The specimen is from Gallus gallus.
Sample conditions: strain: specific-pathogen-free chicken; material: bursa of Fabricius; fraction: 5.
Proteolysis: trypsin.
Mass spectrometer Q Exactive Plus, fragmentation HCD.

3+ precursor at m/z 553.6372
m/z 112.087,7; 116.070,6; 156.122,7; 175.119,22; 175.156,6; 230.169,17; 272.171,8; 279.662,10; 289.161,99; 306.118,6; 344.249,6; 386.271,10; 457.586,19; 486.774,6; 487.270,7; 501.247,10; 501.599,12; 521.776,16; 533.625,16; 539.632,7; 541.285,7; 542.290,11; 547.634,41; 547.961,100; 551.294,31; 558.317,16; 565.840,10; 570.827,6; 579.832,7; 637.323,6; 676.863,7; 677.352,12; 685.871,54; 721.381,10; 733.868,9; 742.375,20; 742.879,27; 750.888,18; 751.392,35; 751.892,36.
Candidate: (+229.16)-RGDENK(+229.16)PDGGR
Posterior probability: 99%
Modifications: a TMT 6/10/11-plex tag on the N-terminus and a TMT 6/10/11-plex tag on K6 | Chemical formula: C62[13C]8H117N21[15N]2O23 | Calculated mass: 1657.8902 Da | Precursor error: -0.2 ppm | Backbone bonds with an ion: 6 of 10 | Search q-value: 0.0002 | Residues whose order the peaks leave open: G2-D3, N5-K6, P7-D8
Annotation:
m/z 112.087,7 imm(R-NH3); 116.070,6 ?; 156.122,7 ?; 175.119,22 y1; 175.156,6 ?; 230.169,17 cleaved tag; 272.171,8 ?; 279.662,10 b3^2; 289.161,99 y3; 306.118,6 ?; 344.249,6 ?; 386.271,10 b1; 457.586,19 ?; 486.774,6 y7^2; 487.270,7 ?; 501.247,10 y5; 501.599,12 ?; 521.776,16 ?; 533.625,16 ?; 539.632,7 ?; 541.285,7 b3-NH3; 542.290,11 y8-H2O^2; 547.634,41 p-H2O^3; 547.961,100 p-NH3^3; 551.294,31 y8^2; 558.317,16 b3; 565.840,10 ?; 570.827,6 b6-H2O^2; 579.832,7 b6^2; 637.323,6 y10^2; 676.863,7 b8-H2O^2; 677.352,12 b8-NH3^2; 685.871,54 b8^2; 721.381,10 ?; 733.868,9 ?; 742.375,20 ?; 742.879,27 ?; 750.888,18 ?; 751.392,35 ?; 751.892,36 ?.